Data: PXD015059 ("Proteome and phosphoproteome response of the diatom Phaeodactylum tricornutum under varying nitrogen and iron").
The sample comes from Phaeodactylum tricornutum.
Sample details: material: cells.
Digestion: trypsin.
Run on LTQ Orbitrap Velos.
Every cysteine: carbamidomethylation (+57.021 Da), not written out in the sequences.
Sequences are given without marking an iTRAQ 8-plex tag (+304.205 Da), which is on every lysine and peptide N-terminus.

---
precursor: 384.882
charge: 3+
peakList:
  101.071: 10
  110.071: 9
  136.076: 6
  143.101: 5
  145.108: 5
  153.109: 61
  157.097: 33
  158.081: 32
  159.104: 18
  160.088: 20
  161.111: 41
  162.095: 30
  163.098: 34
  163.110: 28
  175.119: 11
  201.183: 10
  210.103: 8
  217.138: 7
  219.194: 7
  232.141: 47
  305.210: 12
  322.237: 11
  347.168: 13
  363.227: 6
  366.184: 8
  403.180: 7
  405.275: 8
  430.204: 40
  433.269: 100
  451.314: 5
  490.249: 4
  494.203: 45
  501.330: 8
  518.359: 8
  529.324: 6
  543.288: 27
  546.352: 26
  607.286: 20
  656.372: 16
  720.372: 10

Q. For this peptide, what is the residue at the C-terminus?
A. It is arginine (R).

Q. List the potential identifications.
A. QIIM(ox)DGR
How sure: 0.99
Runners-up: none in contention

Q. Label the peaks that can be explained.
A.
ion	m/z
imm. Q	101.071
y1	175.119
y2	232.141
intact tag	305.210
y3	347.168
a1	405.275
y4-CH4SO	430.204
b1	433.269
y4	494.203
a2	518.359
b2-NH3	529.324
y5-CH4SO	543.288
b2	546.352
y5	607.286
y6-CH4SO	656.372
y6	720.372